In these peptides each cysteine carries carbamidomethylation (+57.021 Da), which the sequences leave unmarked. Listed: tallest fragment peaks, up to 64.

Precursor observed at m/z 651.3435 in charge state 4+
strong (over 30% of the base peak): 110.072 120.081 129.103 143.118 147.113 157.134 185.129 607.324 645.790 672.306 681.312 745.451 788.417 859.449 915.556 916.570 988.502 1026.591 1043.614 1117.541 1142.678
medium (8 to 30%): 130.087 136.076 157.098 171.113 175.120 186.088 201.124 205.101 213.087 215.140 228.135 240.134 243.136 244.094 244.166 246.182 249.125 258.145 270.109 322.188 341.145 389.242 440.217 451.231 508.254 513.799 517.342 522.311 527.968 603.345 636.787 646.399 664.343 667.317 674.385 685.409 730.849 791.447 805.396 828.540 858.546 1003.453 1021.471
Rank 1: ALHEGVGSGS[Dehydrated]GSPDGAVVQGLVEKLEK
Chance of being right: 30%
Not ruled out: ALHEGVGSGSGS[Dehydrated]PDGAVVQGLVEKLEK (prob. 30%); ALHEGVGS[Dehydrated]GSGSPDGAVVQGLVEKLEK (prob. 30%)
From protein: Laminin subunit gamma-2 (LAMC2, Q13753); Position in protein: 796-822; Neutral mass: 2601.345 Da
Fragment annotation (best match):
ion	m/z
y1	147.113
y3	389.242
y4	517.342
y6	745.451
y7	858.546
y8	915.556
y9	1043.614
y9^2	522.311
y10	1142.678
y13^2	685.409
y15^2	791.447
y15^3	527.968
b2	185.129
b3	322.188
b4	451.231
b5	508.254
b6	607.324
b7	664.343
b12	1021.471
b15^2	645.790
b16^2	681.312
b17^2	730.849
y1-H2O	129.103
y1-NH3	130.087
y2-H2O	258.145
y9-NH3	1026.591
y9-NH3^2	513.799
b12-H2O	1003.453
b15-H2O^2	636.787
b16-H2O^2	672.306
a2	157.134
int AV-CO	143.118
int GV	157.098
int AV	171.113
int QG	186.088
int PD	213.087
int LE-CO	215.140
int VQ	228.135
int LE	243.136
int DGA	244.094
int PDG	270.109
int PDGA	341.145
int PDGAV	440.217
Imm-H	110.072

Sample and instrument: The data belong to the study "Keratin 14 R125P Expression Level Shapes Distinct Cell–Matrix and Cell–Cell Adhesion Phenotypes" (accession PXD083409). The analysed material came from Homo sapiens. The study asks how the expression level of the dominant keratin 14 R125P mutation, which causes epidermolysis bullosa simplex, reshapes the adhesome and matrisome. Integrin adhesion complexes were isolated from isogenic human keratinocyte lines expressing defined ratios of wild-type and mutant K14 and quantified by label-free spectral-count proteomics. Sample conditions: material: integrin adhesion complexes from keratinocytes; time: 72 h culture; extract: DTBP-crosslinked integrin adhesion complex isolation, in-gel trypsin digestion. Proteins were proteolysed with trypsin. The instrument was Q Exactive HF.